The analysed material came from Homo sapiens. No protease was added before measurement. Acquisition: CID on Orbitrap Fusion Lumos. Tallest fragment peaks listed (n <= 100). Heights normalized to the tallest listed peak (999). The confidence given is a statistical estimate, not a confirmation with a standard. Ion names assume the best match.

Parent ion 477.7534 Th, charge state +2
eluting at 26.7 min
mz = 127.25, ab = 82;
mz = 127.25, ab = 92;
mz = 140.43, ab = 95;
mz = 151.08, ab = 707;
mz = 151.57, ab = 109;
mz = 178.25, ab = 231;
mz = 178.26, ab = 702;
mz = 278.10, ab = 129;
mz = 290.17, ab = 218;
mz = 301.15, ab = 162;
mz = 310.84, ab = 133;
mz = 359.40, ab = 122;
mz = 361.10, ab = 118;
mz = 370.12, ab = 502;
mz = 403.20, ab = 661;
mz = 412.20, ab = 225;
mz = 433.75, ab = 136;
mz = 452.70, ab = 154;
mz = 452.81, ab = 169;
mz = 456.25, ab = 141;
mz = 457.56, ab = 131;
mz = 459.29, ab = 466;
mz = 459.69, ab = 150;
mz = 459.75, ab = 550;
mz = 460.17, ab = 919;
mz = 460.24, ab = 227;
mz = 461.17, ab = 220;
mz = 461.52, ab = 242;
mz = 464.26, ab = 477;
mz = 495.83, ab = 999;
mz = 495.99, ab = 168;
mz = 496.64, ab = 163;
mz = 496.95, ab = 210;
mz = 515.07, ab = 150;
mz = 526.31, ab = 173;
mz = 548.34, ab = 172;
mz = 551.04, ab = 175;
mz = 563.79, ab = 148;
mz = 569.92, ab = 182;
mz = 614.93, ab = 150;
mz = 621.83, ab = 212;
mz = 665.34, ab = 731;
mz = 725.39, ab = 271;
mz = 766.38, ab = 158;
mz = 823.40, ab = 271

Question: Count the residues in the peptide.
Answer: Number of residues: 9.

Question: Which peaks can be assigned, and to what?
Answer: y3 290.17, b3 301.15, b8-H2O²⁺ 403.20, b8²⁺ 412.20, b6 665.34, y7 725.39, b7 766.38, b8 823.40

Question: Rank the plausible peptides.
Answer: TQAHVQTGI
Confidence: strong

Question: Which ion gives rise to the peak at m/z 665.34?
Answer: m/z 665.34 represents b6, namely the first 6 residues (TQAHVQ), charge 1+.

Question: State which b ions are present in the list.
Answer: b3, b6, b7 and b8.